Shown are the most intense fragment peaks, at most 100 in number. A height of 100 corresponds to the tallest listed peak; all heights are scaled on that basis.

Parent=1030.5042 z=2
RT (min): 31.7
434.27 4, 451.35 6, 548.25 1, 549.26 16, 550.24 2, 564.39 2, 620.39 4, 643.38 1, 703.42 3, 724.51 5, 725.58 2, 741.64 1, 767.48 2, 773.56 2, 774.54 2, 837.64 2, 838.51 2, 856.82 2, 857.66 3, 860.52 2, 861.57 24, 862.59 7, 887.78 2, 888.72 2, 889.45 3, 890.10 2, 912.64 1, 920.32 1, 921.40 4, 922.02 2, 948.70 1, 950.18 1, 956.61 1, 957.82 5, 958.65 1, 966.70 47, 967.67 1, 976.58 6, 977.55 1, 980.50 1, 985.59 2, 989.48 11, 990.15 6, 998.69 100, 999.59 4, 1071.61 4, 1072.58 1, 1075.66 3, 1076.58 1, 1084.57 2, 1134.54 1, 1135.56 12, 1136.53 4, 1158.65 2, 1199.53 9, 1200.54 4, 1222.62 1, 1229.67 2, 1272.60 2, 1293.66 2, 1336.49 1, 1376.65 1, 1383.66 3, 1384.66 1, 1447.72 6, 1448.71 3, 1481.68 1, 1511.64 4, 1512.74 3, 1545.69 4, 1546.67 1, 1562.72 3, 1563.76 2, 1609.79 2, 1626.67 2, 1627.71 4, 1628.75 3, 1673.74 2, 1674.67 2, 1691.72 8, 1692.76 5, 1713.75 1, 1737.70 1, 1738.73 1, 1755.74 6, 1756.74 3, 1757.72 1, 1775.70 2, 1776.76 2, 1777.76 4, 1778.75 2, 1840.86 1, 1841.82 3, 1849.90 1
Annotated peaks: 451.35 (y1+), 564.39 (y2+), 724.51 (y3+), 861.57 (y4+), 976.58 (y5+), 1075.66 (y6+), 1511.64 (y10+), 549.26 (b2+), 620.39 (b3+), 767.48 (b4+), 838.51 (b5+), 1199.53 (b8+), 550.24 (b2+ 13C), 725.58 (y3+ 13C), 862.59 (y4+ 13C), 977.55 (y5+ 13C), 1076.58 (y6+ 13C), 1200.54 (b8+ 13C), 1512.74 (y10+ 13C)
Proposed sequence: (itraq8)-EDAM(ox)AM(ox)VDHC(cam)LK(itraq8), 0.99
Calculated mass: 2058.9998 Da
Mass error: -2.9 ppm
Share of listed intensity explained: 23%
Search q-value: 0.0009
Residues the ladder does not order: E1-D2

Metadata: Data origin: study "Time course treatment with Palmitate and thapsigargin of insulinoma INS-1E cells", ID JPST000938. The sample was sourced from Rattus rattus. Recorded for this sample: material: INS-1E insulinoma cells; strain: INS-1E. Protease used: trypsin. How were the spectra acquired? On LTQ Orbitrap Velos, using CID. Fragment m/z values are accurate only to about 0.5.